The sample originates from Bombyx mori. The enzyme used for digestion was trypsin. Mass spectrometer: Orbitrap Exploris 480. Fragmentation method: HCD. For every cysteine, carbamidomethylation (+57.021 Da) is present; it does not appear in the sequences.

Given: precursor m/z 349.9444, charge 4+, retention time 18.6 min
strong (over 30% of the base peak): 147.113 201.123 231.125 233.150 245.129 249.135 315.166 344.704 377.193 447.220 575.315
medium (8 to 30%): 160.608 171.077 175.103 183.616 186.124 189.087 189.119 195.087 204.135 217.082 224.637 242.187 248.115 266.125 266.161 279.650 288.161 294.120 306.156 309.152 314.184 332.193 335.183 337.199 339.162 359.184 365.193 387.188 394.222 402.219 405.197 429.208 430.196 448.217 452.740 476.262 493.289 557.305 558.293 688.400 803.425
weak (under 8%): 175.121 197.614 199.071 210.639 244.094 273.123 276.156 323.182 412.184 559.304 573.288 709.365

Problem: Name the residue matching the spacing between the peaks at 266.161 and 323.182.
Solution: The two peaks differ by 57.021; this matches glycine (G), residue mass 57.021.

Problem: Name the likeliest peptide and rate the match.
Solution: KHGAVTDIKDQGK
Confidence in the match: almost certain

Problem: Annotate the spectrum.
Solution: 147.113 = y1, 204.135 = y2, 332.193 = y3, 447.220 = y4, 575.315 = y5, 288.161 = y5²⁺, 688.400 = y6, 344.704 = y6²⁺, 803.425 = y7, 402.219 = y7²⁺, 452.740 = y8²⁺, 335.183 = y9³⁺, 266.161 = b2, 323.182 = b3, 394.222 = b4, 197.614 = b4²⁺, 493.289 = b5, 709.365 = b7, 186.124 = y2-H2O, 314.184 = y3-H2O, 315.166 = y3-NH3, 429.208 = y4-H2O, 430.196 = y4-NH3, 557.305 = y5-H2O, 558.293 = y5-NH3, 279.650 = y5-NH3²⁺, 249.135 = b2-NH3, 306.156 = b3-NH3, 377.193 = b4-NH3, 476.262 = b5-NH3, 189.087 = int TD-CO, 195.087 = int HG, 199.071 = int TD-H2O, 201.123 = int VT, 217.082 = int TD, 242.187 = int IK, 244.094 = int DQ, 266.125 = int HGA, 365.193 = int HGAV, 387.188 = int AVTD

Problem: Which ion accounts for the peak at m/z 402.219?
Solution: You are looking at y7²⁺ at m/z 402.219, which corresponds to the last 7 residues (DIKDQGK), charge 2+.

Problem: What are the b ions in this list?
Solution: b2, b3, b4, b5 and b7.